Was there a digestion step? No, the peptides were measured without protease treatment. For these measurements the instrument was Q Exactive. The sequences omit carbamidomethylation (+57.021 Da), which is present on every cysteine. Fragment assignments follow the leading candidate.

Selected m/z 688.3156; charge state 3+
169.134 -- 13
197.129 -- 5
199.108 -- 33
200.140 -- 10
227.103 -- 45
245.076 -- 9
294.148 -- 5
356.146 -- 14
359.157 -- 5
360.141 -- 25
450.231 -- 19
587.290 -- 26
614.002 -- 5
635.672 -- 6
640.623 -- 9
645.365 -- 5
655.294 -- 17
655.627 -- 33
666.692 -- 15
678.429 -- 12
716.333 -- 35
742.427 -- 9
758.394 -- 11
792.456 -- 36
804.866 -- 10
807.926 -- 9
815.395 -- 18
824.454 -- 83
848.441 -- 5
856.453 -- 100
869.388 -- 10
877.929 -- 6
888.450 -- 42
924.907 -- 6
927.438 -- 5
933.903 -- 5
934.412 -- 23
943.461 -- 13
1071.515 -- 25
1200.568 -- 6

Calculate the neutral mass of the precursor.
It comes to 2061.925 Da, via (m/z − 1.00728) × 3.

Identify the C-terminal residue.
Residue: arginine (R).

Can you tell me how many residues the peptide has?
A total of 19 residues.

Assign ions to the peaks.
- 169.134: a2
- 197.129: b2
- 294.148: y5^2
- 356.146: internal PEE
- 450.231: y4
- 587.290: y5
- 655.294: y18^3
- 655.627: y18^3 isotope
- 716.333: y6
- 804.866: y15^2
- 815.395: y7
- 869.388: y16^2
- 924.907: y17-H2O^2
- 933.903: y17^2
- 943.461: y8
- 1071.515: y10
- 1200.568: y11

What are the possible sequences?
VPEESSSFEGAQVEHSTSR
ID confidence: almost certain